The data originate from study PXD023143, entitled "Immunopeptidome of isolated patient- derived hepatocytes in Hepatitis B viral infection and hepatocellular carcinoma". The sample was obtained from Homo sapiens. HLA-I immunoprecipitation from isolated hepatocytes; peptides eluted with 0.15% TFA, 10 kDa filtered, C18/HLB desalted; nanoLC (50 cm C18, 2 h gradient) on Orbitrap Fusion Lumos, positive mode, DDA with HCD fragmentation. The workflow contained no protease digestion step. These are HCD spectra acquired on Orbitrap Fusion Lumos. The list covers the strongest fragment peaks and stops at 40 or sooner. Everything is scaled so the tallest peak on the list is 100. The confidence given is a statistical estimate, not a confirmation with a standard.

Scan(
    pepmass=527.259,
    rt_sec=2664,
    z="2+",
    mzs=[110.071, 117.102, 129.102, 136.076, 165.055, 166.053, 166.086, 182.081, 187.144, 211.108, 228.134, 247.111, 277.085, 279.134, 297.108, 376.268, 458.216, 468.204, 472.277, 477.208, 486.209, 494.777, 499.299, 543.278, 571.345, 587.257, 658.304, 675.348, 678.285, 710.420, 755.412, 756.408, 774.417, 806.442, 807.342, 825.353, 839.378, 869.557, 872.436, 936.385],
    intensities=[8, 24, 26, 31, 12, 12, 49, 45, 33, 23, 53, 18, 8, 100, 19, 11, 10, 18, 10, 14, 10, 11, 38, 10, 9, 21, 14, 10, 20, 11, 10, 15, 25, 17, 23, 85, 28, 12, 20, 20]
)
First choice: TLKEVGEDY
ID confidence: 0.99
Mods: none
Formula: C46H72N10O18
Share of listed intensity explained: 21%
Bonds covered: 5 of 8
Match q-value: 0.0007
Protein: Rho guanine nucleotide exchange factor 12 (ARHGEF12, Q9NZN5)
Organism: Homo sapiens
Measured neutral mass: 1052.503 Da
Order taken from the database: T1-L2, K3-E4, G6-E7
Labelled peaks: 136.076: Imm-Y | 182.081: y1 | 187.144: a2 | 297.108: y2 | 472.277: b4 | 571.345: b5 | 839.378: y7 | 872.436: b8